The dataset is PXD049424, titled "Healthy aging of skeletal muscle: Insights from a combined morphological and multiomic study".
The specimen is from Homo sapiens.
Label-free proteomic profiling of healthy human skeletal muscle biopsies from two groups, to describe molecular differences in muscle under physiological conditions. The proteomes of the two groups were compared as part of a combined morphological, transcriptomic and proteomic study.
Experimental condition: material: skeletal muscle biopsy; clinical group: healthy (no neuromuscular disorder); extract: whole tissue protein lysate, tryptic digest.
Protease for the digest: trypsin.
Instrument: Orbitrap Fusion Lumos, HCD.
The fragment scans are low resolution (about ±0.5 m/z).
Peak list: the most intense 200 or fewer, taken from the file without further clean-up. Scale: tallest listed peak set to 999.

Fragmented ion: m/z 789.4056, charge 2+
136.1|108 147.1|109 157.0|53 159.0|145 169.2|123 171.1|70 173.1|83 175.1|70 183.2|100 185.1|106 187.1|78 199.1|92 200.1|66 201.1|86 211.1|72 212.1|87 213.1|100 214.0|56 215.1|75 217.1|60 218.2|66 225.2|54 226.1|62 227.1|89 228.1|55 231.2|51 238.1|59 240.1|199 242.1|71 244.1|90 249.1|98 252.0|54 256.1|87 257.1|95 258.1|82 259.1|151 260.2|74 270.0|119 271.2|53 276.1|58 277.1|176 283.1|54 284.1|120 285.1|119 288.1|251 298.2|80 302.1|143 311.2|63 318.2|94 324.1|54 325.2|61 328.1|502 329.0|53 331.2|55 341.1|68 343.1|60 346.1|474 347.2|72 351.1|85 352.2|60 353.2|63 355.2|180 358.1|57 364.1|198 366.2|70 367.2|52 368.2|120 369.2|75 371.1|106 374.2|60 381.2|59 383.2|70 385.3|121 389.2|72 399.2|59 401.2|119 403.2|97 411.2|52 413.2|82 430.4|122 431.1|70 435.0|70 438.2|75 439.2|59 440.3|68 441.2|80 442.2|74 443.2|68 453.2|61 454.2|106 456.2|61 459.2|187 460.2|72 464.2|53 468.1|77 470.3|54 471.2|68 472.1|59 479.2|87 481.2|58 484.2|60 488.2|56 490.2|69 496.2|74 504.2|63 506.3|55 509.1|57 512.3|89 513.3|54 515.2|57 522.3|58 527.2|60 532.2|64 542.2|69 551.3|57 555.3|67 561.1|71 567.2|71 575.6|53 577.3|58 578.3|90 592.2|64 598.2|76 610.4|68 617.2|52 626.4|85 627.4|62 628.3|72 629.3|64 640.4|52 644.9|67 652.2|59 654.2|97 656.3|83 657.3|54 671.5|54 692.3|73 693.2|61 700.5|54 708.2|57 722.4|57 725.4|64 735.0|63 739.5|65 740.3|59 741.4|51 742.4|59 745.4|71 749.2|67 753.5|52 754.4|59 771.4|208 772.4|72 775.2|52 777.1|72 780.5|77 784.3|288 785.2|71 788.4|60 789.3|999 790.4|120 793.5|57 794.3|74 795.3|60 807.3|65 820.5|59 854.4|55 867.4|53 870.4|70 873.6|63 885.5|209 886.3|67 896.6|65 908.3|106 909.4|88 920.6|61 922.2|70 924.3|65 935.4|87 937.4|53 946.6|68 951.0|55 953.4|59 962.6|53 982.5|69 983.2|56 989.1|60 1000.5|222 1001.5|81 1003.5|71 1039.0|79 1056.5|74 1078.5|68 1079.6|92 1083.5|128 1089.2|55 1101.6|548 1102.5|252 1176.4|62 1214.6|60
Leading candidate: [+27.9949]-FTSITDTPEQVLAK
Probability correct: 85%
Runners-up: none in contention
Elemental formula: C70H112N16O25
Error: -1.1 ppm
Backbone bonds with an ion: 9 of 13
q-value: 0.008
Source protein: Nebulin (NEB, P20929)
Location: 3671-3684
Organism: Homo sapiens
Observed mass: 1576.797 Da
Marked peaks: 147.1 [y1], 331.2 [y3], 430.4 [y4], 784.3 [y7], 885.5 [y8], 1000.5 [y9], 1101.6 [y10], 1214.6 [y11], 277.1 [b2], 364.1 [b3], 578.3 [b5], 794.3 [b7], 259.1 [b2-H2O], 346.1 [b3-H2O], 459.2 [b4-H2O], 249.1 [a2], 780.5 [p-H2O²⁺], 460.2 [b4-H2O isotope], 785.2 [y7 isotope], 886.3 [y8 isotope], 1001.5 [y9 isotope], 1102.5 [y10 isotope]